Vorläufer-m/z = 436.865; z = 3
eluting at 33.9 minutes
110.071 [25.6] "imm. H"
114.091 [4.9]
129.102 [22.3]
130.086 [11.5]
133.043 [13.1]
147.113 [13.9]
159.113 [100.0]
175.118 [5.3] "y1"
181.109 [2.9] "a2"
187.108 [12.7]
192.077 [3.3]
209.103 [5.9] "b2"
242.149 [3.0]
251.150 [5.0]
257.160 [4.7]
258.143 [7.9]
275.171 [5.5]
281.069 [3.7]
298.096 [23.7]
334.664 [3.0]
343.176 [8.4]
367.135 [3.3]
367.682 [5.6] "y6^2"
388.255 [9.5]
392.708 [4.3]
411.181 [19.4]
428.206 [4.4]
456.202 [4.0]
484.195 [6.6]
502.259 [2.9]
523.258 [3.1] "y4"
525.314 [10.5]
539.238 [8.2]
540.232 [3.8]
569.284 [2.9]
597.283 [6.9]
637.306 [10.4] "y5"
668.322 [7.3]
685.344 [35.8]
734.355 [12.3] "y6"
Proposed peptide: AHNDHPNNFSR
Est. probability: 0.99
Chemical formula: C54H77N21O18 | Share of listed intensity explained: 16% | Cleavages seen: 5 of 10 | From protein: Zinc finger SWIM domain-containing protein 8 (Zswim8, Q3UHH1) | Organism: Mus musculus | Stretches of unproven order: A1-H2, N3-H5, N8-S10
Probably mixed in: SVC(cam)HLQK (2+, m/z 436.23): y1 147.113, b2 187.108, y2 275.171, y3 388.255, b4 484.195, y4 525.314, b5 597.283, y5 685.344

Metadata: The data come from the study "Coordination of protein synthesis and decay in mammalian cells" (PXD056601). Organism(s): Mus musculus. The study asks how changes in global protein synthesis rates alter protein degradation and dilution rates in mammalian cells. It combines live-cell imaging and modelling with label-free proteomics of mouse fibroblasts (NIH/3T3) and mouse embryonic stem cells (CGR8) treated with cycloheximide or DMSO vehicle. Enzyme: trypsin. Acquisition details: instrument Orbitrap Exploris 480, fragmentation HCD.